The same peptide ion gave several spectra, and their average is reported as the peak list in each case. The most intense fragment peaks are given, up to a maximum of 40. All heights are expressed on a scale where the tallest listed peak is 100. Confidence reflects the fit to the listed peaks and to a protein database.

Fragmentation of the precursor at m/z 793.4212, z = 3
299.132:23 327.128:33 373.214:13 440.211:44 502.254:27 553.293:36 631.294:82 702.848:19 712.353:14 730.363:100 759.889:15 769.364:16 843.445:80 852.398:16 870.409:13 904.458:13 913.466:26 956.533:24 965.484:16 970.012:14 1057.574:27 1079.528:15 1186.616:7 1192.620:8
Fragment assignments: 373.21 = y3 +TPR; 502.25 = y4 +E; 631.29 = y5 +E; 730.36 = y6 +V; 843.45 = y7 +L; 956.53 = y8 +L; 1057.57 = y9 +T; 1186.62 = y10 +E; 913.47 = y16++; 970.01 = y17++ +L; 327.13 = b2 +YY; 440.21 = b3 +I; 553.29 = b4 +L; 852.40 = b7 +PDS; 965.48 = b8 +L; 1079.53 = b9 +N; 1192.62 = b10 +L; 712.35 = y6-H2O; 904.46 = y16-H2O++; 299.13 = a2
Plausible peptides:
1. YYILPDSLNLETLLVEETPR 99%
Molecular formula: C109H172N24O35 | Monoisotopic mass: 2377.2417 Da | Explained intensity: 91% | Backbone bonds with an ion: 14 of 19

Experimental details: The sample was prepared from Zea mays. Fragmentation was carried out by CID.